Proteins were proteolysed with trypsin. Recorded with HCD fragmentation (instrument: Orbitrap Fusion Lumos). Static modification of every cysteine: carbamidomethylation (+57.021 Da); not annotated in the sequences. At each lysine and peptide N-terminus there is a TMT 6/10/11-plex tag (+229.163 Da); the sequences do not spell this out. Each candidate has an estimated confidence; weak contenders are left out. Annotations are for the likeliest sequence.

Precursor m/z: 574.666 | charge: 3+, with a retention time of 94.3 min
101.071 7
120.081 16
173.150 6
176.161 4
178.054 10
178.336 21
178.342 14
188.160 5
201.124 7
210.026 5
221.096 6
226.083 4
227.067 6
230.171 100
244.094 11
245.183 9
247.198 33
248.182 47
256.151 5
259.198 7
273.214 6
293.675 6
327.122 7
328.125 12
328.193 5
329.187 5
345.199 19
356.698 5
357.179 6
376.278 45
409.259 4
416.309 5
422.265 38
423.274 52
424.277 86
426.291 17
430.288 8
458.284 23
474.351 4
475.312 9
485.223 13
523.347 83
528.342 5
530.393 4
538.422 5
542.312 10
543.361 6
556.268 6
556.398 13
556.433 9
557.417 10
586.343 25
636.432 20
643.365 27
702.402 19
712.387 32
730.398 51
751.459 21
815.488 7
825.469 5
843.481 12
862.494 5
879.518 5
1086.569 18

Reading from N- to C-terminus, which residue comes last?
That is lysine (K).

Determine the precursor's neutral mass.
By the relation M = (m/z − 1.00728) × 3, M is 1720.976 Da.

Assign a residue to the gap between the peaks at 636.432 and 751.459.
They sit 115.027 apart, and that matches aspartate (D) (residue mass 115.027).

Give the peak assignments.
y_1 +K at 376.28; y_2 +F at 523.35; y_3 +I at 636.43; y_4 +D at 751.46; y_5 +Q at 879.52; b_1 +D at 345.20; b_2 +I at 458.28; b_3 +Q at 586.34; b_4 +G at 643.37; b_5 +S at 730.40; b_6 +L at 843.48; b_8 +QD at 1086.57; y_5-NH3 at 862.49; b_5-H2O at 712.39; b_6-H2O at 825.47; a_2 at 430.29; a_5 at 702.40; a_6 at 815.49; int. LQD at 357.18; imm. Q at 101.07; imm. F at 120.08; whole tag at 230.17

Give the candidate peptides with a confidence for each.
DIQGSLQDIFK
Chance of being right: 99%
Alternative assignments: none close